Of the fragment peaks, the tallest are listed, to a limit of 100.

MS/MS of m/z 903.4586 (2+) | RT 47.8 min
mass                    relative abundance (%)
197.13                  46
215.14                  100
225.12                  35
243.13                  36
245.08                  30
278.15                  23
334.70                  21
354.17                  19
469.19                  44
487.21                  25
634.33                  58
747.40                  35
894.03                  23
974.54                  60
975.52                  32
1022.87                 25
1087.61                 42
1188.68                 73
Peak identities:
  278.15 y2
  634.33 y5
  747.40 y6
  974.54 y8
  1087.61 y9
  1188.68 y10
  243.13 b2
  487.21 b4
  225.12 b2-H2O
  354.17 b3-H2O
  469.19 b4-H2O
  215.14 a2
  245.08 int ED
Rank 1: ELEDMTINLINELMK
Posterior probability: 0.99
Alternative assignments: none found
Modified residues: none; Chemical formula: C77H132N18O27S2; Calculated mass: 1804.8951 Da; Precursor error: +4.2 ppm; Backbone bonds with an ion: 8 of 14; Measured neutral mass: 1804.903 Da; Stretches of unproven order: E1-L2, E3-D4, N8-L9, N11-L13, M14-K15

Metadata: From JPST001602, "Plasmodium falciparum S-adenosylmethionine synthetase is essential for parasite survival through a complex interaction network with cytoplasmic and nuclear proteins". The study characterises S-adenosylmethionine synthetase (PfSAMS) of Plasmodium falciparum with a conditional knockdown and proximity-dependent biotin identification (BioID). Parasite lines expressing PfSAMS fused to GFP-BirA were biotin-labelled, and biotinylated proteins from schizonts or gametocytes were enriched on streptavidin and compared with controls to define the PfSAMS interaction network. Experimental condition: organism: Plasmodium falciparum; strain: NF54; extract: streptavidin pull-down of biotinylated proteins; method: nanoLC-MS/MS Orbitrap Exploris 480 DDA positive mode. Digestion: trypsin. The fragmentation method was HCD.